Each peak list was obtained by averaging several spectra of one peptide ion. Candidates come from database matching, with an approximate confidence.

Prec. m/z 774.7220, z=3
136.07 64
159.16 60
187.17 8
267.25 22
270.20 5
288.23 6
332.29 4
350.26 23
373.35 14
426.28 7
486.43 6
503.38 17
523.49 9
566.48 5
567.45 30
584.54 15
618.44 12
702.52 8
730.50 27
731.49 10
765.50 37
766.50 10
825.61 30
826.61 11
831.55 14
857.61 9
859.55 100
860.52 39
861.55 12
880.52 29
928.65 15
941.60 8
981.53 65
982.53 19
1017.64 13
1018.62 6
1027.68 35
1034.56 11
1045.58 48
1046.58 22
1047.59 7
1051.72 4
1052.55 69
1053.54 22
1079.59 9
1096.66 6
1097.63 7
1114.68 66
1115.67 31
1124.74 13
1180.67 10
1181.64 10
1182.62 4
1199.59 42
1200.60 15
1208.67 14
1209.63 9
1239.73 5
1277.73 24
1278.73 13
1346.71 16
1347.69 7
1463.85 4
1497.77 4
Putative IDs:
1. REPALYEWYSSDQNPLVVR (0.99)
Modified residues: none
Calculated mass: 2321.1440 Da
Peak annotations: 373.35 is y(3) +VVR, 187.17 is y(3) 2+, 486.43 is y(4) +L, 825.61 is y(7) +QNP, 1027.68 is y(9) +SD, 1114.68 is y(10) +S, 1277.73 is y(11) +Y, 1463.85 is y(12) +W, 567.45 is b(5), 730.50 is b(6) +Y, 859.55 is b(7) +E, 1045.58 is b(8) +W, 523.49 is b(8) 2+, 1208.67 is b(9) +Y, 1497.77 is b(12) +SSD, 566.48 is y(5)-NH3, 1096.66 is y(10)-H2O, 1097.63 is y(10)-NH3, 426.28 is a(4), 702.52 is a(6), 831.55 is a(7), 1017.64 is a(8), 136.07 is immonium Y, 159.16 is immonium W, 731.49 is b(6) iso1, 826.61 is y(7) iso1, 860.52 is b(7) iso1, 1046.58 is b(8) iso1, 1115.67 is y(10) iso1, 1209.63 is b(9) iso1, 1278.73 is y(11) iso1

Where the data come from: Species of origin: Zea mays. Fragmentation technique: HCD. The fragment scans are low resolution (about ±0.5 m/z).